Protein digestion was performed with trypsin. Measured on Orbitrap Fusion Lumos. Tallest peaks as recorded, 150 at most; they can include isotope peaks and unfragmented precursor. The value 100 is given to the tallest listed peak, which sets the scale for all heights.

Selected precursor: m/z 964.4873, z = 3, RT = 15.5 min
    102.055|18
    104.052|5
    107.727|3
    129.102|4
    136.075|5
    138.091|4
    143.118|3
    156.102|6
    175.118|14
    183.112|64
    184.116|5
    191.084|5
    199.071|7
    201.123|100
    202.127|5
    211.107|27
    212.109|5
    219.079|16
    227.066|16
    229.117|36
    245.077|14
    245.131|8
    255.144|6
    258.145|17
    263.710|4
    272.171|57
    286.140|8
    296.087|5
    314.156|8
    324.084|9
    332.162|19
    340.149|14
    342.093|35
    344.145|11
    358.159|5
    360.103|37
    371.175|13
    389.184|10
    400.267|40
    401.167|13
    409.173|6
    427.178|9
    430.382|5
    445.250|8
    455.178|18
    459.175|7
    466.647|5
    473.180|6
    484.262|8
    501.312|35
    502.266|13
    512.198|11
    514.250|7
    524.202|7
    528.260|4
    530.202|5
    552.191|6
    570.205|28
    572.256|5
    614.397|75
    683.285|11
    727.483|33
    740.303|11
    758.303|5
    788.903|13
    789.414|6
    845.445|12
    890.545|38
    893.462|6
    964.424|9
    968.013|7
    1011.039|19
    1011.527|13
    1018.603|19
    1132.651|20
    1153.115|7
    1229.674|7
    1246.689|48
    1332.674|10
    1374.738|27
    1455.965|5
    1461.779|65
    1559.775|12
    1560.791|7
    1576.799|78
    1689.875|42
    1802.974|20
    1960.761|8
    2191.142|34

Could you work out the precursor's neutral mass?
Neutral mass = 3 × (m/z − 1.00728) = 2890.440 Da.

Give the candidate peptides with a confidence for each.
EVEDDLGLSMLIDSQNNQYILTKPR, probability 99%

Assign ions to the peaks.
a_1 = 102.06; immonium M = 104.05; immonium Y = 136.08; y_1 = 175.12; int SM-CO = 191.08; a_2 = 201.12; a_2 M+1 = 202.13; b_2-H2O = 211.11; b_2-H2O M+1 = 212.11; int SM = 219.08; int ED-H2O = 227.07; b_2 = 229.12; int ED = 245.08; int ML = 245.13; y_2-NH3 = 255.14; int GLS = 258.15; y_2 = 272.17; int DLG = 286.14; int LSM = 332.16; b_3-H2O = 340.15; int EDD-H2O = 342.09; int VED = 344.15; b_3 = 358.16; int EDD = 360.10; int GLSM = 389.18; y_3 = 400.27; int DDLG = 401.17; int LSML = 445.25; b_4-H2O = 455.18; int VEDD = 459.18; b_4 = 473.18; y_4 = 501.31; b_5-H2O = 570.21; y_5 = 614.40; b_6-H2O = 683.29; y_6 = 727.48; b_7-H2O = 740.30; y_13 2+ = 788.90; y_14 2+ = 845.45; y_7 = 890.55; y_15-NH3 2+ = 893.46; y_17 2+ = 1011.04; y_8 = 1018.60; y_9 = 1132.65; y_10-NH3 = 1229.67; y_10 = 1246.69; y_11 = 1374.74; y_12 = 1461.78; y_13-NH3 = 1559.78; y_13-NH3 M+1 = 1560.79; y_13 = 1576.80; y_14 = 1689.88; y_15 = 1802.97; y_19 = 2191.14

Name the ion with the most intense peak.
The ion at m/z 201.123 is a_2, corresponding to the first 2 residues (EV), charge 1+, minus CO.

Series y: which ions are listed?
y1, y2, y3, y4, y5, y6, y7, y8, y9, y10, y11, y12, y13, y14, y15, y17 and y19.

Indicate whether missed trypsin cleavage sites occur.
Missed sites: 0.

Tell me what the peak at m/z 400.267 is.
The ion y_3 accounts for m/z 400.267: the last 3 residues (KPR), charge 1+.